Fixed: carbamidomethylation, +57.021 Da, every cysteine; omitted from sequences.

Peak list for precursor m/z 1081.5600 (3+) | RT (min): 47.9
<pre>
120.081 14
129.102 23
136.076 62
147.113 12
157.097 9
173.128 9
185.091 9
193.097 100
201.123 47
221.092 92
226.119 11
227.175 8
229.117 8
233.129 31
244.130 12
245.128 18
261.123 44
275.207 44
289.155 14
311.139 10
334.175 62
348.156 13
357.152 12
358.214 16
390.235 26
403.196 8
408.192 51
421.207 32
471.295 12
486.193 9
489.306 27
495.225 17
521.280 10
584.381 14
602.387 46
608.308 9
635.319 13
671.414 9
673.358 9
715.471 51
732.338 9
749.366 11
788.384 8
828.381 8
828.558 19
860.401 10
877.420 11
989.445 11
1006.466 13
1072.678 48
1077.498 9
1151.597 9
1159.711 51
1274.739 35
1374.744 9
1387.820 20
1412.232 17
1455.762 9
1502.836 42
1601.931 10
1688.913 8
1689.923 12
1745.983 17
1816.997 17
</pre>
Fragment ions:
120.081	imm(F)
129.102	y1-H2O
136.076	imm(Y)
147.113	y1
157.097	int(SP-CO)
173.128	int(LS-CO)
185.091	int(SP)
193.097	a2
201.123	int(LS)
221.092	b2
227.175	int(IL)
229.117	int(DL)
233.129	int(PY-CO)
244.130	int(DK)
245.128	int(PF)
261.123	int(PY)
275.207	y2
311.139	int(YF)
334.175	b3
348.156	int(SPY)
357.152	int(NNQ)
358.214	int(PFI)
390.235	y3
403.196	b4-H2O
408.192	int(PYF)
421.207	b4
471.295	y4-H2O
486.193	int(NNQE)
489.306	y4
495.225	int(SPYF)
521.280	int(PYFI)
584.381	y5-H2O
602.387	y5
635.319	int(PYFIN)
715.471	y6
749.366	int(PYFINN)
828.381	b7
828.558	y7
1072.678	y9
1151.597	y21++
1159.711	y10
1274.739	y11
1387.820	y12
1502.836	y13
1601.931	y14
1745.983	y16
1816.997	y17
Candidates:
  GYLSPYFINNQEAGSVDLDSPFILLVDKK, probability 99%
Modifications: none; Error: +1.1 ppm; Bonds covered: 20 of 28; Precursor neutral mass: 3241.658 Da

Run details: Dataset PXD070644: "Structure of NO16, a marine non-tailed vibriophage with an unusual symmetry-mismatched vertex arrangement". The study covers Vibrio anguillarum and Elsinorevirus NO16. Purified virions were digested with trypsin on S-Trap; a 60 kDa gel band was digested in-gel with trypsin. NanoLC on a C18 column, 47 min gradient, Orbitrap Exploris 240, DDA top 20, HCD, positive mode. The sample: material: SDS-PAGE gel band (60 kDa) of purified phage preparation; extract: in-gel trypsin digestion. Digest: trypsin. The instrument was Orbitrap Exploris 240, and the fragmentation method was HCD.